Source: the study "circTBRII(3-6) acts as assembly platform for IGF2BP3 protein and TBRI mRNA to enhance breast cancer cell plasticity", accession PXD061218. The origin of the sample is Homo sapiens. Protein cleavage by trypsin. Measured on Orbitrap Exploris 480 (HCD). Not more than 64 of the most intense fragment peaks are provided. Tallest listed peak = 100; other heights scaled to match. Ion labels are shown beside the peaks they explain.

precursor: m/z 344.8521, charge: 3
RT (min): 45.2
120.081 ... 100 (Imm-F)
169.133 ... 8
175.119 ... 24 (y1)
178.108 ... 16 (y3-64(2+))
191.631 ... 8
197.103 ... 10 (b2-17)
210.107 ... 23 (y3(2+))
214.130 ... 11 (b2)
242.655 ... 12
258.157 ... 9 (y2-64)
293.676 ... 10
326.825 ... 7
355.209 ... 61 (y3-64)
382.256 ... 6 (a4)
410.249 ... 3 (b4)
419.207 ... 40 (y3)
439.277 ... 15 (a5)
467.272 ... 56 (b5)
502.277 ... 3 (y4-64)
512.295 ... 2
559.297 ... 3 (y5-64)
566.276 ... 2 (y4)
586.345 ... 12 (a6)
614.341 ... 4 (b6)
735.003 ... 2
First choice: GRPVGFPM(+15.99)R, probability 99%
Intensity explained: 89%
Cleavages seen: 5 of 8
Order not shown by the fragments: G1-R2, P3-V4, P7-M8